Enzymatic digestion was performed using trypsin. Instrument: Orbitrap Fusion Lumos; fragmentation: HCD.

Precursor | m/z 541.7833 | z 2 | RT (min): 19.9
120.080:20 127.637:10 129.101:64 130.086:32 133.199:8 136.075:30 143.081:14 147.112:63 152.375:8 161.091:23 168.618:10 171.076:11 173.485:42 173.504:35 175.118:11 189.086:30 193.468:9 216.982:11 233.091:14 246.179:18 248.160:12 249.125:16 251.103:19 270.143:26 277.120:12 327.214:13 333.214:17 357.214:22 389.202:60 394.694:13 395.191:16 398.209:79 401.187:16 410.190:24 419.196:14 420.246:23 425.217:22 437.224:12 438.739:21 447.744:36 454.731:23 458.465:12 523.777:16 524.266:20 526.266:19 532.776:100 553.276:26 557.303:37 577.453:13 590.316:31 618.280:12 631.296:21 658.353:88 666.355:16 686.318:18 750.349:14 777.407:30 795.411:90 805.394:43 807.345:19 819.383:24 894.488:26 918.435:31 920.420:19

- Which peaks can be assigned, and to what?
  129.101 = y1-H2O, 130.086 = y1-NH3, 147.112 = y1, 161.091 = a2, 171.076 = b2-H2O, 189.086 = b2, 246.179 = y2, 270.143 = b3-H2O, 333.214 = y3, 389.202 = y7-H2O++, 398.209 = y7++, 410.190 = b8-H2O++, 419.196 = b8++, 420.246 = y4, 425.217 = b4, 438.739 = y8-H2O++, 447.744 = y8++, 526.266 = b5, 532.776 = parent-H2O++, 557.303 = y5, 658.353 = y6, 750.349 = b7, 777.407 = y7-H2O, 795.411 = y7, 819.383 = b8-H2O, 894.488 = y8, 918.435 = b9-H2O

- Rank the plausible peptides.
  STVHTHSSVK [near certain]

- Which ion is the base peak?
  The ion parent-H2O++ accounts for m/z 532.776: the whole peptide after loss of water.